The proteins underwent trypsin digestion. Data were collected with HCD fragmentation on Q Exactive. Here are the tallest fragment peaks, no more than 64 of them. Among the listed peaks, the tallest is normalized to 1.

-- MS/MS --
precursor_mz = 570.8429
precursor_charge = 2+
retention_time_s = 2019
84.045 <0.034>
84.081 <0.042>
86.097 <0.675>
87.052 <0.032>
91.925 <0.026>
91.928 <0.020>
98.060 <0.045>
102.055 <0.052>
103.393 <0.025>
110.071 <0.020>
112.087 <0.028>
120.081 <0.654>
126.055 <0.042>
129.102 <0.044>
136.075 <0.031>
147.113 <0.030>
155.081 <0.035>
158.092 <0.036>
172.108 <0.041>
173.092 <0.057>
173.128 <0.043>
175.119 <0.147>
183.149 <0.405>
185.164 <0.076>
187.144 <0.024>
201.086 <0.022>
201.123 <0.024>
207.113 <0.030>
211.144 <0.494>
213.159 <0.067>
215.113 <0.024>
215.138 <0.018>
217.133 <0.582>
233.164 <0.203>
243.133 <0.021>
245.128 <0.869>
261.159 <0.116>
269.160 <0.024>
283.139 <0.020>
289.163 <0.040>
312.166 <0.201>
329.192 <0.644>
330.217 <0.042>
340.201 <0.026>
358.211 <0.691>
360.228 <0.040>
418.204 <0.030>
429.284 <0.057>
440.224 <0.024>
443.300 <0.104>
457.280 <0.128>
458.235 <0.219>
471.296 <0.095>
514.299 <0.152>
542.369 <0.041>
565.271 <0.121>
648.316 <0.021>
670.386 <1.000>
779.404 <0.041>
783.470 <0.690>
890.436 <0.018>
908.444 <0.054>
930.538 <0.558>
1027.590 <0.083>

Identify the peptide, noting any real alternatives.
1) LPFIVIEPGR (99%)

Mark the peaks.
Imm-E-H2O at 84.045, Imm-L/I at 86.097, Imm-E at 102.055, Imm-R-NH3 at 112.087, Imm-F at 120.081, int. PG at 155.081, y1-NH3 at 158.092, y1 at 175.119, a2 at 183.149, int. IV-CO at 185.164, b2 at 211.144, int. IV at 213.159, y2-NH3 at 215.113, int. IE-CO at 215.138, int. PF-CO at 217.133, int. FI-CO at 233.164, int. IE at 243.133, int. PF at 245.128, int. FI at 261.159, y3-NH3 at 312.166, y3 at 329.192, a3 at 330.217, b3-H2O at 340.201, b3 at 358.211, int. FIV at 360.228, y4-H2O at 440.224, a4 at 443.300, int. PFIV at 457.280, y4 at 458.235, b4 at 471.296, y9²⁺ at 514.299, y6 at 670.386, y7 at 783.470, y8 at 930.538, y9 at 1027.590

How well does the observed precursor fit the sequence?
theoretical_mz=570.8424; error=+0.8 ppm.

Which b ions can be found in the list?
b2, b3 and b4.

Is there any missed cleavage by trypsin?
No site was missed.

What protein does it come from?
Diaminopimelate decarboxylase (lysA, A3DD89, Acetivibrio thermocellus), residues 285 to 294.